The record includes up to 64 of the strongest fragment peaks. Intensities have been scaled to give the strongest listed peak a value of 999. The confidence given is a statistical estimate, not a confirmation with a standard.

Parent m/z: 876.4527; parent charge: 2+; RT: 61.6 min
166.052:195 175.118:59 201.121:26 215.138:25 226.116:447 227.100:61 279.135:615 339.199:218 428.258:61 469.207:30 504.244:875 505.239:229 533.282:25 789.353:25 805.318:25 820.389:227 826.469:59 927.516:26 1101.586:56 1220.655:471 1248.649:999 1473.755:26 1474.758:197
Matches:
* TGIRPSTITSSFPQLM[Oxidation], 90%
Theoretical neutral mass: 1750.8924 Da; Precursor mass error: -0.9 ppm; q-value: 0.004; Termini: one end was not made by the enzyme; Residues whose order the peaks leave open: T1-R4, P5-I8, P13-Q14
Fragment assignments:
166.052 195 y1
175.118 59 ?
201.121 26 ?
215.138 25 y2-CH4SO
226.116 447 internal PQ
227.100 61 ?
279.135 615 y2
339.199 218 internal PQL
428.258 61 b4
469.207 30 ?
504.244 875 y4
505.239 229 ?
533.282 25 ?
789.353 25 ?
805.318 25 ?
820.389 227 ?
826.469 59 b8
927.516 26 b9
1101.586 56 b11
1220.655 471 a12
1248.649 999 b12
1473.755 26 b14
1474.758 197 ?

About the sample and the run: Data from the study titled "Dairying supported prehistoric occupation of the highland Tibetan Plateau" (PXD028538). This sample is of Homo sapiens origin. Conditions of this sample: extract: SP3 protein extraction, tryptic peptides. The digesting enzyme was trypsin. These spectra were measured on Q Exactive.